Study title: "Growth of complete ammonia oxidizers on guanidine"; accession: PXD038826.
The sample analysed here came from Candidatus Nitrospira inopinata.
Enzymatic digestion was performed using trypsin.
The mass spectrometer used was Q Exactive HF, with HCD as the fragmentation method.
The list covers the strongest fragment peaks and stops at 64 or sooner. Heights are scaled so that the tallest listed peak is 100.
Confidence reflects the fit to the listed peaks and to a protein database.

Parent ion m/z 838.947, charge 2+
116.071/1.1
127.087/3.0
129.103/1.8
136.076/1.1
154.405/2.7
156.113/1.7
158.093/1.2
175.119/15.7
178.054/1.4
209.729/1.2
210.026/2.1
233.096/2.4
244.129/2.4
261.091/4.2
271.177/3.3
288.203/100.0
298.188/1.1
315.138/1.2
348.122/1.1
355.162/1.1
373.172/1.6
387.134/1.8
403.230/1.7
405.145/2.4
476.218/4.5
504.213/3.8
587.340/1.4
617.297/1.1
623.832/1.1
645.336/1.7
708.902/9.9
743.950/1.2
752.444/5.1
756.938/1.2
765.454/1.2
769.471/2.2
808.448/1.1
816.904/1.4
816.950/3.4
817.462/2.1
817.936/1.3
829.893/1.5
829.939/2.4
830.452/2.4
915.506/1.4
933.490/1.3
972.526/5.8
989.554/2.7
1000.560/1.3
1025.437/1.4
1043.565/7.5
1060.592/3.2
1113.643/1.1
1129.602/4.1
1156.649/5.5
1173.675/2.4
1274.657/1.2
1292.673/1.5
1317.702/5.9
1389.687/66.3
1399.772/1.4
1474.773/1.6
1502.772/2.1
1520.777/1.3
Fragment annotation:
ion	m/z
y1	175.12
y2	288.20
y3	403.23
y6	769.47
y8	989.55
y9	1060.59
y10	1173.68
y10^2+	587.34
y13^2+	708.90
b2	261.09
b3	348.12
b4	405.15
b5	504.21
b6	617.30
b12	1274.66
b13	1389.69
b14	1502.77
y1-NH3	158.09
y2-NH3	271.18
y6-NH3	752.44
y7-NH3	915.51
y8-NH3	972.53
y9-NH3	1043.57
y10-NH3	1156.65
y13-NH3	1399.77
b4-H2O	387.13
a2	233.10
a5	476.22
a14	1474.77
precursor-H2O^2+	829.94
internal SGV	244.13
internal ESGV	373.17
imm. Y	136.08
Best match: MESGVIAGYPLRDIR (confident, 99%)
Modifications: none | Matched intensity: 83% | Cleavages seen: 10 of 14 | Protein: Elongation factor G (fusA, A0A0S4KTS3) | Location: 549-563 | Taxon: Candidatus Nitrospira | Neutral mass: 1675.879 Da | Residues the ladder does not order: M1-E2, G8-Y9, P10-R12